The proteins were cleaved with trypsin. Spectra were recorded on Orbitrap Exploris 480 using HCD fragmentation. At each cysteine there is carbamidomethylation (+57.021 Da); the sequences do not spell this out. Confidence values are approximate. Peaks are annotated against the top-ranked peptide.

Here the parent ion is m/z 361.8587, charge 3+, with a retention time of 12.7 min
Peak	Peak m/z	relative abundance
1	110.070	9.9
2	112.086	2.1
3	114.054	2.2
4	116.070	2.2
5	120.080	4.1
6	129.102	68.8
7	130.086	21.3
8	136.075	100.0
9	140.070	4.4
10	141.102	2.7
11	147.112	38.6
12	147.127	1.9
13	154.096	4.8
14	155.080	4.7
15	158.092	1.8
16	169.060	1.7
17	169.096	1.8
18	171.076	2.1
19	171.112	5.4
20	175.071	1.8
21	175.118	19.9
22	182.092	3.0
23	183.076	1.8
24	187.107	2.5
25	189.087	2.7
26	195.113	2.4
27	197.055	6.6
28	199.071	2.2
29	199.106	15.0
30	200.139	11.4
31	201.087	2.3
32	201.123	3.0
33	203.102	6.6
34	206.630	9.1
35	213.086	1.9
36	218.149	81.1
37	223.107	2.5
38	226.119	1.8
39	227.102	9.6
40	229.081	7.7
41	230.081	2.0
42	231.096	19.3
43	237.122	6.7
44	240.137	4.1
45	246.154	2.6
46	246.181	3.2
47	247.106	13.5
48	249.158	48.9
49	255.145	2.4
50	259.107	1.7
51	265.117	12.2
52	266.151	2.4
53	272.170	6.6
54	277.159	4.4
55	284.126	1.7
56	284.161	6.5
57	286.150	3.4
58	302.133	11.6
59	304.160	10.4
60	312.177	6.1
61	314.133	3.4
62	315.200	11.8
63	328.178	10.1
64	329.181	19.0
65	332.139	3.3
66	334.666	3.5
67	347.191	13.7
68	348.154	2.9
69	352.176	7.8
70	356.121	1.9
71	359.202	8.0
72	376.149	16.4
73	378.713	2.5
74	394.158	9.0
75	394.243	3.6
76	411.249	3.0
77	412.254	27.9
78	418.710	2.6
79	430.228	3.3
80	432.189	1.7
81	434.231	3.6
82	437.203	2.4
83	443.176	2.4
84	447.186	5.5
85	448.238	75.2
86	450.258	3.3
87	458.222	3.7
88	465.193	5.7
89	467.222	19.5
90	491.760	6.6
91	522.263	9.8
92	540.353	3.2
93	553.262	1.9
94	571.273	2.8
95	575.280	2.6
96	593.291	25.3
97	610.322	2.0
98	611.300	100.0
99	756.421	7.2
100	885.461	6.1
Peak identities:
ion	m/z
y1 +K	147.112
y2 +A	218.149
y3 +P	315.200
y4 +P	412.254
y4^2	206.630
y5 +K	540.353
y7 +SE	756.421
y7^2	378.713
y8 +E	885.461
y9^2 +P	491.760
y9^3	328.178
b2 +TP	199.106
y1-H2O	129.102
y1-NH3	130.086
y2-H2O	200.139
y2-NH3	201.123
y4-H2O	394.243
y8-H2O^2	434.231
a2	171.112
int. PPA	266.151
int. PES	314.133
int. PESE	443.176
int. PESEK	571.273
Plausible peptides:
#1 TPESEKPPAK - high, 99%
Chemical formula: C47H78N12O17
Error: -6.0 ppm
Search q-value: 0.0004
Measured neutral mass: 1082.554 Da
Residues whose order the peaks leave open: S4-E5